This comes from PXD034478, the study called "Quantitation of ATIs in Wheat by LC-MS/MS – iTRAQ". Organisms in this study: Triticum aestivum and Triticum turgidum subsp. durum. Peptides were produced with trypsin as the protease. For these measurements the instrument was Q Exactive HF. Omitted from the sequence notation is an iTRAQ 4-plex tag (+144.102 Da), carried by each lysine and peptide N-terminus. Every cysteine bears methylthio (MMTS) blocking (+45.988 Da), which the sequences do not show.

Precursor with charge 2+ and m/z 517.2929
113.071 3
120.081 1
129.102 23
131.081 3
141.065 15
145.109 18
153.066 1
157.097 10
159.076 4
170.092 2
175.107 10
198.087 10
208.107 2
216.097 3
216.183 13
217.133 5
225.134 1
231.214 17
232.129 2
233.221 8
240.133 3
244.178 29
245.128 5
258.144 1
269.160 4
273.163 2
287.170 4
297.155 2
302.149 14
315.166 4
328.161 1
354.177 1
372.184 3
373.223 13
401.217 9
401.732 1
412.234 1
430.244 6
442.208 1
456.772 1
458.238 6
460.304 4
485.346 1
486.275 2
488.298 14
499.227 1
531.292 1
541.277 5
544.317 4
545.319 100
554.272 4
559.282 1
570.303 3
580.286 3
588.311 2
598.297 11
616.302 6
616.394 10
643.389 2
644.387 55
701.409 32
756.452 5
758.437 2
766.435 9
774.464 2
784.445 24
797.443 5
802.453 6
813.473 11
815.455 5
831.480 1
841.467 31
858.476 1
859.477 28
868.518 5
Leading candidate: VPFGVGTGVG - secure, 99%
Termini: one end was not made by the enzyme
What each peak is: 120.08 (immonium F), 131.08 (int. GT-CO), 141.07 (int. GT-H2O), 145.11 (whole tag), 157.10 (y2-H2O+), 159.08 (int. GT), 175.11 (y2+), 198.09 (int. GTG-H2O), 216.10 (int. GTG), 216.18 (a1+), 217.13 (int. PF-CO), 232.13 (y3+), 240.13 (int. VGT-H2O), 244.18 (b1+), 245.13 (int. PF), 258.14 (int. VGT), 302.15 (int. PFG), 315.17 (y4-H2O+), 372.18 (y5-H2O+), 401.22 (int. PFGV), 458.24 (int. PFGVG), 460.30 (a3+), 488.30 (b3+), 545.32 (b4+), 616.39 (a5+), 644.39 (b5+), 701.41 (b6+), 774.46 (a7+), 784.45 (b7-H2O+), 802.45 (b7+), 831.48 (a8+), 841.47 (b8-H2O+), 859.48 (b8+)